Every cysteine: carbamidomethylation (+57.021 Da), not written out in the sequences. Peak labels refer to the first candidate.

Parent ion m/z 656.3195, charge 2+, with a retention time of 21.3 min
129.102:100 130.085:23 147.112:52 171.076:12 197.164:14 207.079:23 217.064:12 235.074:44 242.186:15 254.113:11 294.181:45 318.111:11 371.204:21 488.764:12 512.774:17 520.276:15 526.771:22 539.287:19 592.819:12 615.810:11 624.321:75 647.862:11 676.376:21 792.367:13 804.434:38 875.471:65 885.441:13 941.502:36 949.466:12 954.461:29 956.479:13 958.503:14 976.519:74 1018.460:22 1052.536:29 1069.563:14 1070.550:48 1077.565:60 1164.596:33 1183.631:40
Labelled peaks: y1-H2O = 129.102 | p-CH4SO++ = 624.321 | y8 = 976.519 | y7 = 875.471 | y9 = 1077.565 | y1 = 147.112 | y2 = 294.181 | b2 = 235.074 | y6 = 804.434 | y10 = 1164.596 | b9-CH4SO = 954.461 | a2 = 207.079 | y1-NH3 = 130.085 | b9 = 1018.460 | y5 = 676.376 | y9++ = 539.287 | y4 = 520.276 | y8-H2O = 958.503 | b7 = 792.367 | b2-H2O = 217.064 | b2-CH4SO = 171.076 | y8++ = 488.764 | b3-H2O = 318.111
Rank 1: M(ox)STTAQRPEFK
P(correct): 0.99
Modifications: oxidation on M1 | Molecular formula: C55H90N16O19S | Precursor mass error: -3.4 ppm | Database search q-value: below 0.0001 | Source protein: Aldehyde dehydrogenase (Fjoh_2967, A5FFM7) | Stretches of unproven order: P8-E9

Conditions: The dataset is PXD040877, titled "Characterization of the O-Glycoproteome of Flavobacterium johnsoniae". The sample under study is from Flavobacterium johnsoniae UW101. Conditions of this sample: strain: UW101; extract: SDS-PAGE gel bands, trypsin digest. Digest: trypsin. Measured on Orbitrap Fusion Lumos.